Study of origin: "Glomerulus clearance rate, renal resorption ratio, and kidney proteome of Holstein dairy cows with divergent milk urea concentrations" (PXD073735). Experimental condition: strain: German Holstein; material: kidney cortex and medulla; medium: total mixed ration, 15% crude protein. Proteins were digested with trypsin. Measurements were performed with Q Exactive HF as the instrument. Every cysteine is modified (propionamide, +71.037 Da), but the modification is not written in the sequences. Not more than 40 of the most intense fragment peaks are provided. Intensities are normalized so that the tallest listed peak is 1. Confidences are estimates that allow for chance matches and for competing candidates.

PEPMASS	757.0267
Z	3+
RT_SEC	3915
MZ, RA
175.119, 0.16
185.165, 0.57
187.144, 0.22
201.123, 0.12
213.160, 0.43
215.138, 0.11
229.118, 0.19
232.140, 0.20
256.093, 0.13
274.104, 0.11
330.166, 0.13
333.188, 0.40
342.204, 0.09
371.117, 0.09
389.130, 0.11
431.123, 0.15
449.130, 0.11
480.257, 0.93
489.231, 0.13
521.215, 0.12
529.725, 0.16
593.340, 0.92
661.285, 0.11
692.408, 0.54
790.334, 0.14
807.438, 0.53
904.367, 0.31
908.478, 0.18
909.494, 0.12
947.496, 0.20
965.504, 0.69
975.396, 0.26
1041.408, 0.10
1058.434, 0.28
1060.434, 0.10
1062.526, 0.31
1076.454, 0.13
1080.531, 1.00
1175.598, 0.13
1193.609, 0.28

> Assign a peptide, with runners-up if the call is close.
IVEM(ox)GDENATLDGTDVLFTGR [firm]

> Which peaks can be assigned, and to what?
175.12 (y1+) | 185.17 (a2+) | 187.14 (internal-TL-CO) | 201.12 (internal-VE-CO) | 213.16 (b2+) | 215.14 (internal-TL) | 229.12 (internal-VE) | 232.14 (y2+) | 256.09 (internal-DGT-H2O) | 274.10 (internal-DGT) | 330.17 (internal-TLD) | 333.19 (y3+) | 342.20 (b3+) | 389.13 (internal-DGTD) | 449.13 (internal-EM(ox)GD) | 480.26 (y4+) | 489.23 (b4+) | 593.34 (y5+) | 661.29 (b6+) | 692.41 (y6+) | 790.33 (b7+) | 807.44 (y7+) | 904.37 (b8+) | 908.48 (y8+) | 947.50 (y9-H2O+) | 965.50 (y9+) | 1058.43 (b10-H2O+) | 1062.53 (y10-H2O+) | 1076.45 (b10+) | 1080.53 (y10+) | 1175.60 (y11-H2O+) | 1193.61 (y11+)